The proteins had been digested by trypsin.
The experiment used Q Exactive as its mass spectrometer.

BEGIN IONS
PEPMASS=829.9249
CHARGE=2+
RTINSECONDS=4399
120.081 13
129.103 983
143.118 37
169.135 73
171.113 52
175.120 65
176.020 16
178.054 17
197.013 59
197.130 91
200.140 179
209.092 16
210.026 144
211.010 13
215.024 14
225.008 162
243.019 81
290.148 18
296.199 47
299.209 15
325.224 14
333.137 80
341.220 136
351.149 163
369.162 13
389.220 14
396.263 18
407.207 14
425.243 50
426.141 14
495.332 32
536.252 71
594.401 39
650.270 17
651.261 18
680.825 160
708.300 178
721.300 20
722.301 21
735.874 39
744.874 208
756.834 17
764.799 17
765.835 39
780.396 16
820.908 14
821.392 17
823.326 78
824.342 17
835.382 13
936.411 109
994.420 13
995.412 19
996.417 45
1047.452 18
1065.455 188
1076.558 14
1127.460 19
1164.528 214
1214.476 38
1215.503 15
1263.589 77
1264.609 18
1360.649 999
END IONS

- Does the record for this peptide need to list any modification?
  Nope.

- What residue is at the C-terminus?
  Arginine, written R.

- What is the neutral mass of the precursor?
  The calculation (m/z − 1.00728) × 2 returns 1657.835 Da.

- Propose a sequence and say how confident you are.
  VAKPVVELDGDEMTR, probability 99%

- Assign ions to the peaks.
  - 175.12: y1
- 407.21: y3
- 536.25: y4
- 708.30: y6
- 823.33: y7
- 936.41: y8
- 1065.46: y9
- 1164.53: y10
- 1263.59: y11
- 1360.65: y12
- 680.83: y12 2+
- 744.87: y13 2+
- 780.40: y14 2+
- 171.11: b2
- 299.21: b3
- 396.26: b4
- 495.33: b5
- 594.40: b6
- 1047.45: y9-H2O
- 735.87: y13-H2O 2+
- 143.12: a2
- 169.14: internal PV-CO
- 197.13: internal PV
- 200.14: internal AK
- 296.20: internal PVV
- 325.22: internal KPV
- 425.24: internal PVVE

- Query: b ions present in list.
  b2, b3, b4, b5 and b6.